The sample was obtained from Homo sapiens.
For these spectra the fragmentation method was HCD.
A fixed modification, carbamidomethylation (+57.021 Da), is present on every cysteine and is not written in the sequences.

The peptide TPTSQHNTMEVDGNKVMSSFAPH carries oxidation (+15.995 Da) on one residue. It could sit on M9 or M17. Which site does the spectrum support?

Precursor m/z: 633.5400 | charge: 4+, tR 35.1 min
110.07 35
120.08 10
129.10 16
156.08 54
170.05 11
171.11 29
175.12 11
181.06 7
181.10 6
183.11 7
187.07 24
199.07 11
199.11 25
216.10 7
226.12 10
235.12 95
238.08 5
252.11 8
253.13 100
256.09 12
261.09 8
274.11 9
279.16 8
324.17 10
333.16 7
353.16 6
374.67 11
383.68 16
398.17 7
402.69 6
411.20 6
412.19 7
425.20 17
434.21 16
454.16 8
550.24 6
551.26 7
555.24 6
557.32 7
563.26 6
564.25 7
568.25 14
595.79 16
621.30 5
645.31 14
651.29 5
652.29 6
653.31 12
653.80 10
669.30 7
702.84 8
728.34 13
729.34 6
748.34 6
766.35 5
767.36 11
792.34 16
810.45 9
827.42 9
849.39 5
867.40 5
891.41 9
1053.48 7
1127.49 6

Checked against y11++ at 595.79, y12++ at 653.31 and y7+ at 792.34: M17 fits, no fit for M9. The modified residue is M17: TPTSQHNTMEVDGNKVM[+15.9949]SSFAPH.

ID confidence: 99%
Fragment assignments: 110.07 is H immonium, 120.08 is F immonium, 156.08 is y1+, 171.11 is a2+, 181.10 is b2-H2O+, 199.11 is b2+, 216.10 is internal SQ, 235.12 is y2-H2O+, 252.11 is internal HN, 253.13 is y2+, 261.09 is internal ME, 324.17 is y3+, 353.16 is internal SQH, 374.67 is b7-H2O++, 383.68 is b7++, 425.20 is b8-H2O++, 434.21 is b8++, 551.26 is internal PTSQH, 555.24 is b10-H2O++, 564.25 is b10++, 595.79 is y11++, 621.30 is y12-CH4SO++, 645.31 is y6+, 653.31 is y12++, 702.84 is y13++, 728.34 is y7-CH4SO+, 748.34 is b7-H2O+, 766.35 is b7+, 767.36 is y14++, 792.34 is y7+, 827.42 is y8-CH4SO+, 849.39 is b8-H2O+, 867.40 is b8+, 891.41 is y8+, 1127.49 is b10+